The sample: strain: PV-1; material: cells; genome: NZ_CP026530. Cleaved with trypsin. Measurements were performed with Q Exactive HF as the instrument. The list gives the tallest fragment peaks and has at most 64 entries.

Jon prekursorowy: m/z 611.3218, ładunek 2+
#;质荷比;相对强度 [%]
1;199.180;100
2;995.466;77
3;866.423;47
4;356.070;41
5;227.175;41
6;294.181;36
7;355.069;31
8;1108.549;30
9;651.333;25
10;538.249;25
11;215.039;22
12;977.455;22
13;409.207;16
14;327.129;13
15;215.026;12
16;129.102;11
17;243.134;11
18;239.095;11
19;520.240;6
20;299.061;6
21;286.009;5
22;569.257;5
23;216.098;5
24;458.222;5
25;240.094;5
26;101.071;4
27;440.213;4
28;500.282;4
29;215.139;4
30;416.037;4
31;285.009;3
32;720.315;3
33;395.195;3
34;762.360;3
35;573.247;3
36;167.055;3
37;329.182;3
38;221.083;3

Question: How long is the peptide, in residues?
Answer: Length: 10 residues.

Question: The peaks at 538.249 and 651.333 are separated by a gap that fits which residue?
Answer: Observed difference: 113.084. Matching residue: leucine or isoleucine (L/I). Residue mass: 113.084.

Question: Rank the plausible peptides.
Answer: IIESQIEDFK
How sure: very high

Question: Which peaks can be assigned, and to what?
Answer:
| m/z | ion |
|---|---|
| 199.180 | a2 |
| 995.466 | y8 |
| 866.423 | y7 |
| 227.175 | b2 |
| 294.181 | y2 |
| 1108.549 | y9 |
| 651.333 | y5 |
| 538.249 | y4 |
| 977.455 | y8-H2O |
| 409.207 | y3 |
| 129.102 | y1-H2O |
| 243.134 | internal IE |
| 520.240 | y4-H2O |
| 216.098 | internal SQ |
| 458.222 | internal IESQ |
| 101.071 | immonium Q |
| 215.139 | internal IE-CO |
| 762.360 | y6-NH3 |
| 329.182 | internal SQI |

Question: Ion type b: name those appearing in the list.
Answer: b2.

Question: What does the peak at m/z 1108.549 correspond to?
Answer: That's y9 at m/z 1108.549, in other words the last 9 residues (IESQIEDFK), charge 1+.